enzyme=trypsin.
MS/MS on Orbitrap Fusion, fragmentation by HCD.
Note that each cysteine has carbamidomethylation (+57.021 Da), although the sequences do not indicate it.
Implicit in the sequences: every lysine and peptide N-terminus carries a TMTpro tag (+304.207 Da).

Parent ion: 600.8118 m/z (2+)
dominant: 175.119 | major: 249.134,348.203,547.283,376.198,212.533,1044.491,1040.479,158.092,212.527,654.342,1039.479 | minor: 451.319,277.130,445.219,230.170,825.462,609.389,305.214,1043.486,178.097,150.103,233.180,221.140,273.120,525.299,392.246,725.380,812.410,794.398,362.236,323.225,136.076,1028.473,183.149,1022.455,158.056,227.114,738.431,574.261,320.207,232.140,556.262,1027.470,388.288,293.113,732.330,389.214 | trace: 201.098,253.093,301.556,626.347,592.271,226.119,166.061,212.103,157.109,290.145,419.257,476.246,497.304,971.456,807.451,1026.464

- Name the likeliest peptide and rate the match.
    GYEASVDR (confidence 99%)

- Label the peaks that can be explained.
  immonium Y 136.076, y1-H2O 157.109, y1-NH3 158.092, y1 175.119, y2-NH3 273.120, y2 290.145, whole tag 305.214, b1 362.236, y3 389.214, y4 476.246, a2 497.304, b2 525.299, y5 547.283, a3 626.347, b3 654.342, b4 725.380, b5-H2O 794.398, b5 812.410

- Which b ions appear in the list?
  b1, b2, b3, b4 and b5.

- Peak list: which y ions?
  y1, y2, y3, y4 and y5.